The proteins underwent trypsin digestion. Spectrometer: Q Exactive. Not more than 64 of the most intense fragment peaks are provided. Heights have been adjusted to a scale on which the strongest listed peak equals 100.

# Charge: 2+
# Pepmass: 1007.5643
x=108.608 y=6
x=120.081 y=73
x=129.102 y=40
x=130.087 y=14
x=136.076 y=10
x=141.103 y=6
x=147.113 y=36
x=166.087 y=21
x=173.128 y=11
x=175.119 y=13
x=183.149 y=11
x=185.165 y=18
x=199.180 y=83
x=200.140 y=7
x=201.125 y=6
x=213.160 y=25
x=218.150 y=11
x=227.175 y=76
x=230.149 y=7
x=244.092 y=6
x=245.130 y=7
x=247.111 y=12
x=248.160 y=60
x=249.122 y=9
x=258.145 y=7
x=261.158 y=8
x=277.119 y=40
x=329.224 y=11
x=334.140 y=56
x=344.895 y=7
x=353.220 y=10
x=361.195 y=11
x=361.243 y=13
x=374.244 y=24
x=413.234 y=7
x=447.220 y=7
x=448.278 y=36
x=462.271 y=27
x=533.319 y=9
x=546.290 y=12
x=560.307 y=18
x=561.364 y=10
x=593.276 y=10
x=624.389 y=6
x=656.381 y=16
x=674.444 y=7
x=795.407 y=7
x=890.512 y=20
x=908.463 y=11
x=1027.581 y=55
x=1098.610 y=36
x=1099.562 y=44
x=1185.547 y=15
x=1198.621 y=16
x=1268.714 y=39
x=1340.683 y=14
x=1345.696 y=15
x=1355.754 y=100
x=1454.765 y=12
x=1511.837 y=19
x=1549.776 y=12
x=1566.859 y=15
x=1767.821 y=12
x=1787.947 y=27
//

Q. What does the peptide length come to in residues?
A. 19 residues.

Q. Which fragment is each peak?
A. 147.11 -> y1 +K | 248.16 -> y2 +T | 361.24 -> y3 +L | 448.28 -> y4 +S | 561.36 -> y5 +L | 674.44 -> y6 +L | 890.51 -> y8 +SE | 1027.58 -> y9 +H | 1098.61 -> y10 +A | 1268.71 -> y12 +GL | 1355.75 -> y13 +S | 1511.84 -> y15 +GV | 1787.95 -> y17 +FE | 227.18 -> b2 +LL | 374.24 -> b3 +F | 560.31 -> b5 +EG | 1340.68 -> b13 | 1566.86 -> b15 +LL | 129.10 -> y1-H2O | 130.09 -> y1-NH3 | 230.15 -> y2-H2O | 199.18 -> a2 | 173.13 -> internal-LS-CO | 201.13 -> internal-LS | 249.12 -> internal-FE-CO | 258.15 -> internal-SGL | 261.16 -> internal-LF | 277.12 -> internal-FE | 334.14 -> internal-FEG | 120.08 -> immonium F

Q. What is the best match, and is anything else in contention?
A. LLFEGVSGLAHSELLSLTK - secure, 99%

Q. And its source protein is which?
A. SPbeta prophage-derived uncharacterized protein YopR (yopR, O34558), residues 132 to 150.

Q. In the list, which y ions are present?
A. y1, y2, y3, y4, y5, y6, y8, y9, y10, y12, y13, y15 and y17.

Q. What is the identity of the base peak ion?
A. The annotation at m/z 1355.754 is y13, which stands for the last 13 residues (SGLAHSELLSLTK), charge 1+.

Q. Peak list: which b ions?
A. b2, b3, b5, b13 and b15.